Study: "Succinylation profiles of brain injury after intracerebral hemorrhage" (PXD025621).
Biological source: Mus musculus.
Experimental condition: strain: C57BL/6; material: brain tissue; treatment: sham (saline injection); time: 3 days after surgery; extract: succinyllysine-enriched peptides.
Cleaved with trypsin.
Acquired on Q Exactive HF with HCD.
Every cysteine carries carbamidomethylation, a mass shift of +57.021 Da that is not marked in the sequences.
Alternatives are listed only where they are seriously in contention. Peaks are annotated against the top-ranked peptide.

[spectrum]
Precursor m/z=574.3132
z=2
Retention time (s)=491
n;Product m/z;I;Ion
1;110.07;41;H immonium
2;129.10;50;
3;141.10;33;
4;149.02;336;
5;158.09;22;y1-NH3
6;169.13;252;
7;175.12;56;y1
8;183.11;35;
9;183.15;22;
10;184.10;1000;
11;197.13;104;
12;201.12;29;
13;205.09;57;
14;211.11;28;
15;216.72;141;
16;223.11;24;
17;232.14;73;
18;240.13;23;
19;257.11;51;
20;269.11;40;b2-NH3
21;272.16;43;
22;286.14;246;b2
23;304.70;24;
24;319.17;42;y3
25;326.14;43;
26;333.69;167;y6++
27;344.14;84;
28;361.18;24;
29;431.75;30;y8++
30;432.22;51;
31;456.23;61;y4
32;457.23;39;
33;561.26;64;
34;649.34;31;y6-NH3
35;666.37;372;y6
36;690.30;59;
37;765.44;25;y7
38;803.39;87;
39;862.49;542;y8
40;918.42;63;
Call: GK[+100.0160]PVPIHGSR
Reliability: 0.99
Mods: succinylation on K2 | Theoretical neutral mass: 1146.6146 Da | Precursor error: -2.4 ppm | Explained intensity: 37% | Cleavages seen: 6 of 9 | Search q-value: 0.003 | Source protein: 2',3'-cyclic-nucleotide 3'-phosphodiesterase (Cnp, P16330) | Residues: 400-409 | Residues the ladder does not order: G1-K2, P5-I6, G8-S9